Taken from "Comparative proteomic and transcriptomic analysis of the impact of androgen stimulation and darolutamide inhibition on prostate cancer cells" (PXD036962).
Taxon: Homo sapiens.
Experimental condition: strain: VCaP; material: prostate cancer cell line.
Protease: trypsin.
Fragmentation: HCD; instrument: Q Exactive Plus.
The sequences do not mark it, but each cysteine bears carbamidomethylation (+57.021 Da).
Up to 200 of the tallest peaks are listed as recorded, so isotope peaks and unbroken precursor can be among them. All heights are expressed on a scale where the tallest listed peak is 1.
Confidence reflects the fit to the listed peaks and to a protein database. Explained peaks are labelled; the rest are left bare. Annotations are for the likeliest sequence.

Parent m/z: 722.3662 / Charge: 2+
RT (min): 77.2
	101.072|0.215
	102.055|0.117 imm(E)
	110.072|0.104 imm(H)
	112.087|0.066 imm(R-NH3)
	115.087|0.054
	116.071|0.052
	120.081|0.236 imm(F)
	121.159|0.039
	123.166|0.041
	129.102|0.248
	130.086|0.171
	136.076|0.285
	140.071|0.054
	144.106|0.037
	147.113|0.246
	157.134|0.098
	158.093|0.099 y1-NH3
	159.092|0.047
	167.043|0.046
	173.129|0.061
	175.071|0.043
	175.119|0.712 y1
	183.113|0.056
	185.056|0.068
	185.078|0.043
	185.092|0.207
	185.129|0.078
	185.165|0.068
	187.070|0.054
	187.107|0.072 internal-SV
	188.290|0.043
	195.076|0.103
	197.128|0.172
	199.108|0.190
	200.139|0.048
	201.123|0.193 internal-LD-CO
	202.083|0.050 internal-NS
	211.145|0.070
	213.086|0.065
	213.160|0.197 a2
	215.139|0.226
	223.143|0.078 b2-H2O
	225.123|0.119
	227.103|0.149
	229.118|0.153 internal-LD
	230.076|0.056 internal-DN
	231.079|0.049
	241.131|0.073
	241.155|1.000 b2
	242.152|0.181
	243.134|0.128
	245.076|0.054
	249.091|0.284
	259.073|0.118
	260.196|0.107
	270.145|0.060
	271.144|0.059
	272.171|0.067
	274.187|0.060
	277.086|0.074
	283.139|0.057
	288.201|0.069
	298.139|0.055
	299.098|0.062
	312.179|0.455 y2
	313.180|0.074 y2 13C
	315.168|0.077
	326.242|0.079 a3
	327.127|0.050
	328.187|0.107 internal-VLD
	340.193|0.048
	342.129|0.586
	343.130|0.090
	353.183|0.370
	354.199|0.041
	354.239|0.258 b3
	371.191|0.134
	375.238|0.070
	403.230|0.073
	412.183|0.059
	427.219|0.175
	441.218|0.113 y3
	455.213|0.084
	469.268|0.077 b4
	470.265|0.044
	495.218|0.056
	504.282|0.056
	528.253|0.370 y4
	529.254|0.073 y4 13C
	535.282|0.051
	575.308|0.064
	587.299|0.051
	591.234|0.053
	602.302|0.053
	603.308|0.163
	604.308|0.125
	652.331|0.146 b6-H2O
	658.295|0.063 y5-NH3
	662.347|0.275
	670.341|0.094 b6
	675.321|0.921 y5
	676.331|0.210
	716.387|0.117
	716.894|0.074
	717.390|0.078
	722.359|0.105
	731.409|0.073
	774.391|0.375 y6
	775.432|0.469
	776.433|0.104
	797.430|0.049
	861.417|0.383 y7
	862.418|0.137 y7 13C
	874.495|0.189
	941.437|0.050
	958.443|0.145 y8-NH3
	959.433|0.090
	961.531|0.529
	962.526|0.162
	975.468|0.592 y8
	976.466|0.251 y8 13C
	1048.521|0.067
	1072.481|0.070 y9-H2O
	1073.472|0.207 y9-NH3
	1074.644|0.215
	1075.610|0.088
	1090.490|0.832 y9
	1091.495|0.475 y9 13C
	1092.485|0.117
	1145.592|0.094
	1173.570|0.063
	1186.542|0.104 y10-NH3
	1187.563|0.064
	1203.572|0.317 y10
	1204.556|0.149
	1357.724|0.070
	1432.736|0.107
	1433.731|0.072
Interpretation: [+27.9949]-IVLDNSVFSEHR
Probability correct: 90%
Elemental formula: C63H98N18O21; Intensity explained: 47%; Order taken from the database: I1-V2